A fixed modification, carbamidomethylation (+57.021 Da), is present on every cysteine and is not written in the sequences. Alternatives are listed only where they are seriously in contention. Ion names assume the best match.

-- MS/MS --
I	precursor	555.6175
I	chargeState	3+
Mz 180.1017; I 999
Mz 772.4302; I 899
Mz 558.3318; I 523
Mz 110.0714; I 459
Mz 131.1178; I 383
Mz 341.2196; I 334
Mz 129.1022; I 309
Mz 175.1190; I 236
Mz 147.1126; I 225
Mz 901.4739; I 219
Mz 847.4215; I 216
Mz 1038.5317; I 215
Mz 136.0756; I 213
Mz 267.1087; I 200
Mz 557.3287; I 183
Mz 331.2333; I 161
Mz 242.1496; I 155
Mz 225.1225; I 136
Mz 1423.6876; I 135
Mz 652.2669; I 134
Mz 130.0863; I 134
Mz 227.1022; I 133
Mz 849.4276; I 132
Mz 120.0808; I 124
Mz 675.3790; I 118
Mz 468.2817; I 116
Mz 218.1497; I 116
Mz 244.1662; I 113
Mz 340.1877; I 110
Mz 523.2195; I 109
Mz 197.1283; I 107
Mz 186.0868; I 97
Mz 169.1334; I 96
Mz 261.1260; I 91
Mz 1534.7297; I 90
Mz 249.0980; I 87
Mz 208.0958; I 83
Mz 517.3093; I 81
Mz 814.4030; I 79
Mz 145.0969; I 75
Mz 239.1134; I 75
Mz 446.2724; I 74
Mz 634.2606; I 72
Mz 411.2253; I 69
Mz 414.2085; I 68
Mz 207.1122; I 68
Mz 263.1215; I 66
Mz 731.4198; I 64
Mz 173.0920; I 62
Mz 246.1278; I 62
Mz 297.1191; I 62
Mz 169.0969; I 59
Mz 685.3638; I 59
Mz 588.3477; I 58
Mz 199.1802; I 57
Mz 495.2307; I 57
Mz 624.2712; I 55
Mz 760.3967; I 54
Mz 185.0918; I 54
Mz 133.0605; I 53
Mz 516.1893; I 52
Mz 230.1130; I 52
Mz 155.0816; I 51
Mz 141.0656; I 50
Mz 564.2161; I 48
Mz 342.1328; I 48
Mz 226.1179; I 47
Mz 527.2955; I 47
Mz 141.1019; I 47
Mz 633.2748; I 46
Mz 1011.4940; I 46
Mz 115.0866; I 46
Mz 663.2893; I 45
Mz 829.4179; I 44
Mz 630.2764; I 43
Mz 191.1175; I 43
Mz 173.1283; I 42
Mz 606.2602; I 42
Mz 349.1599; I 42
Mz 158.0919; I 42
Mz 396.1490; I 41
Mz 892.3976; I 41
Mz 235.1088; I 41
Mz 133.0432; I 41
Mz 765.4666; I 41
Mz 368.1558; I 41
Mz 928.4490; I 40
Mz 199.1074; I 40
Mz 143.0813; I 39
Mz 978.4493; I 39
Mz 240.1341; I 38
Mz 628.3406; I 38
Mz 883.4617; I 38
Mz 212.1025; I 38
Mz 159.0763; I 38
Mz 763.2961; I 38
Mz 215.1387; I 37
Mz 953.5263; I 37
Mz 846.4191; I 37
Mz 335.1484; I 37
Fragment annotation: 110.0714 is H immonium; 158.0919 is y1-NH3; 175.1190 is y1; 186.0868 is internal GGA; 212.1025 is internal SAA-H2O; 225.1225 is b2-NH3; 230.1130 is internal SAA; 242.1496 is b2; 396.1490 is internal EHE; 446.2724 is y4; 517.3093 is y5; 588.3477 is y6; 675.3790 is y7; 772.4302 is y8; 883.4617 is y9-H2O; 901.4739 is y9; 1038.5317 is y10; 1423.6876 is y15; 1534.7297 is y16-NH3
Putative IDs:
1. LQGGAAEHEPSAAGTLR, 99%
Modifications: none | Formula: C69H113N23O25 | Theoretical neutral mass: 1663.8278 Da | Mass error: +1.7 ppm | Intensity explained: 28% | Bond coverage: 9 of 16 | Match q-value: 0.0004 | Neutral mass: 1663.831 Da

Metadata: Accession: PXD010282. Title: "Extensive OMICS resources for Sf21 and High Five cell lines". Species listed for the study: Spodoptera frugiperda and Trichoplusia ni. Conditions of this sample: strain: Sf21; material: cells; extract: tryptic peptides, high pH reversed-phase prefractionated; method: MaxQuant Andromeda peak list, HCD FTMS. Digestion: trypsin. The peak lists were processed by MaxQuant, which moves fragments of known charge to their 1+ m/z.